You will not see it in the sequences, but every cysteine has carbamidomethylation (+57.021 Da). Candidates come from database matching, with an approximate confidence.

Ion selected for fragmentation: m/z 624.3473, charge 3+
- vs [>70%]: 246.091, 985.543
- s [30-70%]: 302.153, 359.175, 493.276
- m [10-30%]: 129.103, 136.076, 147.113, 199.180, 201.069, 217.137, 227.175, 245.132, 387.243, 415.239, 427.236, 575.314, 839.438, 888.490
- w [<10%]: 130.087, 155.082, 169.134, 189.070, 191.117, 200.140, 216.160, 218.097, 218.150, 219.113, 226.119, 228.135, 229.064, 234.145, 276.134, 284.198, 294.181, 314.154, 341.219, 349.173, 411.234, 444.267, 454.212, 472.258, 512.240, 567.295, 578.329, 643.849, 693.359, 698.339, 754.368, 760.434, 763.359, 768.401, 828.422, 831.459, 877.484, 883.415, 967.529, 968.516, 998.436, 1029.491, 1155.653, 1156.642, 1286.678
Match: MNLLIMGLPGAGKGTQAAK 99%
Modifications: none; Formula: C81H143N23O23S2; Calculated mass: 1870.0169 Da; Matched intensity: 71%; Cleavages seen: 11 of 18; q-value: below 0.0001; Measured neutral mass: 1870.020 Da; Residues whose order the peaks leave open: M1-N2, G7-L8, G10-A11, G12-K13, G14-A17
Peak annotations: {"y1-H2O": 129.103, "y1-NH3": 130.087, "y1": 147.113, "internal PG": 155.082, "internal MG": 189.070, "internal LL-CO": 199.180, "y2-H2O": 200.140, "internal IM-CO": 217.137, "a2": 218.097, "y2": 218.150, "internal PGA": 226.119, "internal LL": 227.175, "internal NL": 228.135, "b2-NH3": 229.064, "internal IM": 245.132, "b2": 246.091, "internal IMG": 302.153, "internal NLL": 341.219, "b3": 359.175, "internal PGAGK": 411.234, "internal LIMG": 415.239, "a4": 444.267, "b4": 472.258, "y11^2": 493.276, "y6": 575.314, "y13^2": 578.329, "y14^2": 643.849, "y8": 760.434, "y10": 888.490, "y11-H2O": 967.529, "y11-NH3": 968.516, "y11": 985.543, "y13": 1155.653, "y14": 1286.678}
Apparently also in the isolation window: EKVDGAYLDGQMLCFK (3+), giving y2 294.181, y3 454.212, y4 567.295, y5 698.339, b7 763.359, y7 883.415

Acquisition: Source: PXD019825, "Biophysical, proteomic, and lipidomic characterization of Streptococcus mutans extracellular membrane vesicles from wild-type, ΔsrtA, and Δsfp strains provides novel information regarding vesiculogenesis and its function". In terms of species, the sample is from Streptococcus mutans serotype C. Sample conditions: material: cytoplasmic membrane; medium: Terleckyj defined medium; genotype: srtA deletion. Enzymatic digestion was performed using trypsin. The measurements were made on Q Exactive HF.